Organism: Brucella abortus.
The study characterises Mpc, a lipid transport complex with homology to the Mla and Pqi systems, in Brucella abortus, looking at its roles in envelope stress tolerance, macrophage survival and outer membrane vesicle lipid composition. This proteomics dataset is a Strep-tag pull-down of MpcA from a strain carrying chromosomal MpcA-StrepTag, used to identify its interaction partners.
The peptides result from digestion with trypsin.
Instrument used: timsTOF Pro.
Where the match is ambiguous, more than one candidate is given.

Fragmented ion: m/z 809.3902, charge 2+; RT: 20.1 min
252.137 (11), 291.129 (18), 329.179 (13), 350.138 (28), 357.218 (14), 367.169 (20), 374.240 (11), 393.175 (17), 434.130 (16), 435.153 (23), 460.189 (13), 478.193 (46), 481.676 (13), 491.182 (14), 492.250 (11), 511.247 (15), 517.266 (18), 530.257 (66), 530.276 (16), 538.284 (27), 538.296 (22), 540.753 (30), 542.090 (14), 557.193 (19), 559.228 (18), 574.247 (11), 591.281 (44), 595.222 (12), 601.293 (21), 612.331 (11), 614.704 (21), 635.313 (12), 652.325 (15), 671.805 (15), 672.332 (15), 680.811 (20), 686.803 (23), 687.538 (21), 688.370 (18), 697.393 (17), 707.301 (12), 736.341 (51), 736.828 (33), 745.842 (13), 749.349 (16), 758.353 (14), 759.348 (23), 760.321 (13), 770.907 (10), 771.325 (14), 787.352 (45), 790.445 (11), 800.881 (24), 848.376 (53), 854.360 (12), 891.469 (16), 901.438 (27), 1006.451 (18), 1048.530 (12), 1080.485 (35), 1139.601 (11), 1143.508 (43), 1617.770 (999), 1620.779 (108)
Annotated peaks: y3-H2O (357.218), y4 (538.284), b9++ (540.753), b5 (612.331), y5-H2O (635.313), b11++ (686.803), b12++ (736.341), p-NH3++ (800.881), y8 (1006.451), b9 (1080.485), p (1617.770)
Candidates:
  MRPNIDTHDYEVK	90%
PTMs: none | Share of listed intensity explained: 52% | Backbone bonds with an ion: 4 of 12 | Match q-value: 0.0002 | Protein: Translation initiation factor IF-3 (infC, P0A3L0) | Observed mass: 1616.766 Da | Order taken from the database: M1-I5, D6-D9, Y10-E11